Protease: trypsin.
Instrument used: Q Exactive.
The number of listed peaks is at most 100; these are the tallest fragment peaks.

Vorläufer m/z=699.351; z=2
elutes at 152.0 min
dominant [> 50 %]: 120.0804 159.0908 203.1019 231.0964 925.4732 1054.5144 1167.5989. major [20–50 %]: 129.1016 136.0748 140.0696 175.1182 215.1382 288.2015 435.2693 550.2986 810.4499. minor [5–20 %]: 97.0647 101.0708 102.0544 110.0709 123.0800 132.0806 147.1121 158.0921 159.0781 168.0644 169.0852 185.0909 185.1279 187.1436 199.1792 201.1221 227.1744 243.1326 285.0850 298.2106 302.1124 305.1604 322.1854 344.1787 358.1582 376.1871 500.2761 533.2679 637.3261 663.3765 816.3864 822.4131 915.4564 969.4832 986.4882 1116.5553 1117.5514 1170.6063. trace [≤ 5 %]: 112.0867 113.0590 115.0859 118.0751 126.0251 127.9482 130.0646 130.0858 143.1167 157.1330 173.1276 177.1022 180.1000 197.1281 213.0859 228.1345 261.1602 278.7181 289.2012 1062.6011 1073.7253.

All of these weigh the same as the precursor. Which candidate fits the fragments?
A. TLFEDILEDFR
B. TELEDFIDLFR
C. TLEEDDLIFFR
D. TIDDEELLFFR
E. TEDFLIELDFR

Final answer: B, TELEDFIDLFR.

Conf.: 99%
Assigned peaks: immonium E 102.0544 | immonium R-17 112.0867 | immonium F 120.0804 | y1-17 158.0921 | y1 175.1182 | a2 203.1019 | b2-18 213.0859 | int EL-28 215.1382 | b2 231.0964 | int EL 243.1326 | int FI 261.1602 | y2-17 305.1604 | y2 322.1854 | b3 344.1787 | int LED 358.1582 | int DFI 376.1871 | y3 435.2693 | y4-17 533.2679 | y4 550.2986 | y5 663.3765 | y6 810.4499 | y7 925.4732 | y8 1054.5144 | y9 1167.5989